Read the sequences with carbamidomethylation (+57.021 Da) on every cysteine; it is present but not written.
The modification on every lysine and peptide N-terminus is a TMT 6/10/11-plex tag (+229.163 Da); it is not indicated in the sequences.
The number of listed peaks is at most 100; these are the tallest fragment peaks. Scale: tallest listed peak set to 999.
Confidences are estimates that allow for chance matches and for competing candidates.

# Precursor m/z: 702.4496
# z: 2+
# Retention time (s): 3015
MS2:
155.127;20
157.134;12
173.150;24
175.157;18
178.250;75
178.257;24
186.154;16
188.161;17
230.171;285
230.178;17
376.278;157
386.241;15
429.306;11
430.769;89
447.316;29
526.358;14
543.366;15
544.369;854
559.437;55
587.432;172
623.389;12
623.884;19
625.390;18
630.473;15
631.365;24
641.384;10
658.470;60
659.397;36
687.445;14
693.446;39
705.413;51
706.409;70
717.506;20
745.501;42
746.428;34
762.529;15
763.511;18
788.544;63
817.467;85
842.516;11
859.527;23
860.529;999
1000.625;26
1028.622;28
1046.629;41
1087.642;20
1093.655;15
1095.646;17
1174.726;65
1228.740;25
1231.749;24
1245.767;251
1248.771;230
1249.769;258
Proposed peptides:
1) KASDPAK, 99%
Intensity explained: 67%; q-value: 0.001; Organism: Desulfitobacterium hafniense; Precursor neutral mass: 1402.885 Da; Stretches of unproven order: none
Fragment annotation: y1 = 376.278; y2 = 447.316; y3 = 544.369; y4 = 659.397; y5 = 746.428; y6 = 817.467; b1 = 587.432; b2 = 658.470; b3 = 745.501; b4 = 860.529; b4^2 = 430.769; b6 = 1028.622; y2-H2O = 429.306; y3-H2O = 526.358; y4-H2O = 641.384; b4-H2O = 842.516; a1 = 559.437; a2 = 630.473; a3 = 717.506; a6 = 1000.625; p-H2O^2 = 693.446; cleaved tag = 230.171

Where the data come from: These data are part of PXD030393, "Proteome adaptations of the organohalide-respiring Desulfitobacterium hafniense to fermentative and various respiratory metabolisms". The biological source of the sample is Desulfitobacterium hafniense DCB-2. Conditions of this sample: strain: DCB-2; material: cells; extract: OFF-Gel peptide fraction; fraction: 11. The digestion used trypsin. Instrument used: Orbitrap Fusion Lumos. Fragmentation used: HCD.